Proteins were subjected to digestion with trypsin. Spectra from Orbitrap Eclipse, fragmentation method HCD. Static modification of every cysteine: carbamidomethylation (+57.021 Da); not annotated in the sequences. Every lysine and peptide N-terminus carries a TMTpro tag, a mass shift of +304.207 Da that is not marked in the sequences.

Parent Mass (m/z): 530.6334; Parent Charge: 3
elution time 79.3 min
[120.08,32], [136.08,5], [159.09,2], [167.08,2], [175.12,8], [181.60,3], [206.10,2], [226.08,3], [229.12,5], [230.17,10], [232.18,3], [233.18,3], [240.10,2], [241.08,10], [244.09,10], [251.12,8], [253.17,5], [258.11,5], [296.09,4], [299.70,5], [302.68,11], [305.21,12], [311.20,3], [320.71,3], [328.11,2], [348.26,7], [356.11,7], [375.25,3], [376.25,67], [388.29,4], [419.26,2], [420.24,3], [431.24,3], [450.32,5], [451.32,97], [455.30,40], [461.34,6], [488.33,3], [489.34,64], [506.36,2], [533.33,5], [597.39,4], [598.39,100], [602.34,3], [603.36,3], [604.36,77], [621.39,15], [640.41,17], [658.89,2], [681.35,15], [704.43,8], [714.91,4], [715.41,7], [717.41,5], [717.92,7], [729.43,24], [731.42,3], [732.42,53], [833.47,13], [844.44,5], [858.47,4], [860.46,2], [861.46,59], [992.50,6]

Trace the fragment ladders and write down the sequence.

The precursor appears at m/z 530.6334 with charge 3+; its neutral mass is 1588.878 Da.

y ions read from the C-terminal end; the starting point is water plus a proton (19.018):
y1 451.32: +432.30 = K(+304.21)
y2 598.39: +147.07 = F
y3 729.43: +131.04 = M
y4 858.47: +129.04 = E
Final y -> MH+: 731.42 = unidentified residues

b ions, from the N-terminus, starting at a proton (1.007):
b1 376.25: +375.24 = A with the terminal +304.21
b2 489.34: +113.09 = L/I
b3 604.36: +115.02 = D
b4 732.42: +128.06 = Q
b5 861.46: +129.04 = E
b6 992.50: +131.04 = M
Between the last b ion and the whole peptide (MH+ - H2O): 579.38 = a gap consistent with F + K(+304.21)

This spectrum was matched to AIDQEMFK, which has a computed mass of 1588.878 Da. The ladders do not distinguish L from I.

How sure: 0.99
Fragment annotation: immonium F at 120.08; int ID at 229.12; int QE-H2O at 240.10; int DQ at 244.09; int QE at 258.11; y(2)++ at 299.70; cleaved tag at 305.21; a(1)+ at 348.26; b(1)+ at 376.25; y(1)+ at 451.32; a(2)+ at 461.34; b(2)+ at 489.34; y(2)+ at 598.39; b(3)+ at 604.36; a(4)+ at 704.43; y(3)+ at 729.43; b(4)+ at 732.42; a(5)+ at 833.47; b(5)-NH3+ at 844.44; y(4)+ at 858.47; b(5)+ at 861.46; b(6)+ at 992.50